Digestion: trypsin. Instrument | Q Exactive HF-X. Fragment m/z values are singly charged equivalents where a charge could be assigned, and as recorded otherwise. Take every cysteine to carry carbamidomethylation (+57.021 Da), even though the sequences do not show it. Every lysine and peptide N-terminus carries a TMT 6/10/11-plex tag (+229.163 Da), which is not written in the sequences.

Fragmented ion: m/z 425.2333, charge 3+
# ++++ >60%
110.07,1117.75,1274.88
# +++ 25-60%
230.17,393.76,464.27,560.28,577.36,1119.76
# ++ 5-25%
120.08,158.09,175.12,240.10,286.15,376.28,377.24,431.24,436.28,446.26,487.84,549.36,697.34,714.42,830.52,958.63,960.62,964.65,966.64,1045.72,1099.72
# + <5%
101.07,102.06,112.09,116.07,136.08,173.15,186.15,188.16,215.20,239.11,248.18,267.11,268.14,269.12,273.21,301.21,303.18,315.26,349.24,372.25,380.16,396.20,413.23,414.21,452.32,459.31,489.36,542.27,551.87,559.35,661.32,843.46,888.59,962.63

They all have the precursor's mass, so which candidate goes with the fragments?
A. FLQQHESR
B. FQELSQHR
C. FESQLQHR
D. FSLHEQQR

Final answer: D, FSLHEQQR.

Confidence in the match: 99%
Peak annotations: {"y1": 175.12, "y2": 303.18, "y3": 431.24, "y4": 560.28, "y5": 697.34, "b1": 377.24, "b2": 464.27, "b3": 577.36, "b4": 714.42, "b5": 843.46, "y1-17": 158.09, "y2-17": 286.15, "y3-17": 414.21, "y4-18": 542.27, "b2-18": 446.26, "b3-18": 559.35, "b5-18^2+": 413.23, "a1": 349.24, "a2": 436.28, "a3": 549.36, "internal HE-28": 239.11, "internal HE": 267.11, "immonium Q": 101.07, "immonium E": 102.06, "immonium H": 110.07, "immonium R-17": 112.09, "immonium F": 120.08, "cleaved tag": 230.17}